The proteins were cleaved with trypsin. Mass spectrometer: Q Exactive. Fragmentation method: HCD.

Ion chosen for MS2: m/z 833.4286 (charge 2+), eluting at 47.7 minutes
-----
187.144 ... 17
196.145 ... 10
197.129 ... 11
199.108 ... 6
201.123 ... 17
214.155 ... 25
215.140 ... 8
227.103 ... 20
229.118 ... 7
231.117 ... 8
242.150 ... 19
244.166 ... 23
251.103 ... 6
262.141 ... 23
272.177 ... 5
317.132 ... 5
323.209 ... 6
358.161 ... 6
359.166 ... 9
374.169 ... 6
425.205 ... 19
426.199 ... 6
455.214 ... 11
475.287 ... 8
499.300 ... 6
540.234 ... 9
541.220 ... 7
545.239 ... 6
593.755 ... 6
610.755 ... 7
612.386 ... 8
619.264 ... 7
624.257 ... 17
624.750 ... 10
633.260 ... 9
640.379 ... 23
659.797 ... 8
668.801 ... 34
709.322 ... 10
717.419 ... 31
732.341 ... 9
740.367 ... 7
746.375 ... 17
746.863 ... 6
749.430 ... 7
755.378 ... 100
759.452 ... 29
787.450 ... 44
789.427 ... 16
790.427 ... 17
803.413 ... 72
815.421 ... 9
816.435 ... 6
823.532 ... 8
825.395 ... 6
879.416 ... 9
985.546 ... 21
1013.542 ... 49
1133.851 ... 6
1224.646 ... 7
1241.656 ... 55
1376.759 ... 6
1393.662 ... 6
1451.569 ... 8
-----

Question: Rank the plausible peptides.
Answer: REQIIFPEIDYDK, probability 99%

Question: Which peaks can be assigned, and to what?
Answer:
262.141  y2
425.205  y3
540.234  y4
879.416  y7
755.378  y12^2+
640.379  b5
787.450  b6
1013.542  b8
1241.656  b10
746.375  y12-H2O^2+
746.863  y12-NH3^2+
1224.646  b10-NH3
612.386  a5
759.452  a6
985.546  a8
358.161  internal-EID
455.214  internal-PEID

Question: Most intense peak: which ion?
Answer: m/z 755.378: y12^2+, the last 12 residues (EQIIFPEIDYDK), charge 2+.

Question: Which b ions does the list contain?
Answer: b5, b6, b8 and b10.

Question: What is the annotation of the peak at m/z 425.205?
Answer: The signal at m/z 425.205 corresponds to y3, namely the last 3 residues (YDK), charge 1+.

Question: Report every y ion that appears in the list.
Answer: y2, y3, y4, y7 and y12.